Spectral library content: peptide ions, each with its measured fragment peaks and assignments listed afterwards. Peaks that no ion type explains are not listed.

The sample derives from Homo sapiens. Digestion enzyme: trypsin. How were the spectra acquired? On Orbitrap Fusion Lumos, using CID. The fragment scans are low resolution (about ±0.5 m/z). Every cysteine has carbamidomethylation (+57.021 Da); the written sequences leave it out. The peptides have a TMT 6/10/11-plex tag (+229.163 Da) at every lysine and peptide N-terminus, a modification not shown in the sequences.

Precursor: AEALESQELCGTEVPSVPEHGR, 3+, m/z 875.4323
595.3; 100.0 y5+
544.5; 56.5 b8++
1200.6; 44.7 b9+
1201.6; 41.7 b9+ 13C
596.2; 40.0 y5+ 13C
743.4; 38.4 b5+
1087.6; 27.7 b8+
439.9; 22.9 y8++
977.6; 22.6 y9+
614.4; 22.0 b4+
744.4; 21.9 b5+ 13C
760.3; 20.6 b12++ or y14-H2O++
600.8; 19.9 b9++
369.2; 18.9 y3+
958.5; 14.7 b7+
1360.7; 12.4 b10+
830.4; 12.2 b6+
860.5; 12.1 y8-H2O+
1747.8; 11.9 b14+ 13C
1264.6; 11.9 y12+
1361.7; 11.6 b10+ 13C
1106.5; 11.5 y10+
1746.8; 10.7 b14+
1265.7; 10.6 y12+ 13C
301.2; 10.4 b1+
501.2; 10.2 b3+
430.2; 9.3 b2+
680.9; 9.1 b10++
864.9; 8.8 b14-H2O++
694.3; 7.7 y6+
489.5; 7.6 y9++
615.4; 7.5 b4+ 13C
763.4; 7.5 y7-H2O+
824.6; 7.5 b13++
831.6; 7.4 b6+ 13C
578.3; 6.8 y5-NH3+
Posterior probability: 0.99